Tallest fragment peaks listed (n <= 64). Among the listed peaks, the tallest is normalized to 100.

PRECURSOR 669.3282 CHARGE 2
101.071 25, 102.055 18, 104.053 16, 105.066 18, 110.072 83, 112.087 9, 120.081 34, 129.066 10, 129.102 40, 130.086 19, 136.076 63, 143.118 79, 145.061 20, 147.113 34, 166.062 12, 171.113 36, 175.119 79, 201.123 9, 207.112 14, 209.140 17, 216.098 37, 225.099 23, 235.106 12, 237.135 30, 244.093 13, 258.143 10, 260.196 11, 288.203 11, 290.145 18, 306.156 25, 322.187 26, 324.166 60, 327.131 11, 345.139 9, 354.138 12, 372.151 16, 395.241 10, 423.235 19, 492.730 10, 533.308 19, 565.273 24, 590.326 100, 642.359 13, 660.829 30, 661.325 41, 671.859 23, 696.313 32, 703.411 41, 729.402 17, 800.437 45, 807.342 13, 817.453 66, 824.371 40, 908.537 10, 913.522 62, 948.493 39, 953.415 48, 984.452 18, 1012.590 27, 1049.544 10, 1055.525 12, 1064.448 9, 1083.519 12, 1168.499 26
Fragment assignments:
- y1+, 175.119
- y5+, 533.308
- y6+, 590.326
- y7+, 703.411
- y8+, 817.453
- y9+, 948.493
- y10+, 1049.544
- b2+, 145.061
- b5-H2O+, 372.151
- M immonium, 104.053
- R-NH3 immonium, 112.087
Top candidate: SGSGTMNLGGSLTR (very strong, 99%)
PTMs: none
Theoretical neutral mass: 1336.6405 Da
Mass error: +1.0 ppm
Explained intensity: 23%
Backbone bonds with an ion: 8 of 13
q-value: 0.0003
Source protein: F-actin-capping protein subunit beta (CAPZB, P47756)
Protein positions: 182-195
Order not fixed by the main ion series: S1-G2, S3-G4, G10-T13
Probable second peptide in the scan: GISQEQMNEFR, 2+, precursor 669.81. Ions: b2+ 171.113, b3+ 258.143, y2+ 322.187, y4+ 565.273, y5+ 696.313, y6+ 824.371, y7+ 953.415, y9+ 1168.499

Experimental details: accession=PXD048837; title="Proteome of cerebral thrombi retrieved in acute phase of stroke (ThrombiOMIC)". The sample was taken from Homo sapiens. Experimental condition: material: cerebral thrombus; clinical group: acute ischemic stroke with large vessel occlusion; treatment: mechanical thrombectomy; extract: gel portion 130-40 kDa, in-gel tryptic digest. The proteins underwent trypsin digestion. Instrument: Q Exactive; fragmentation: HCD.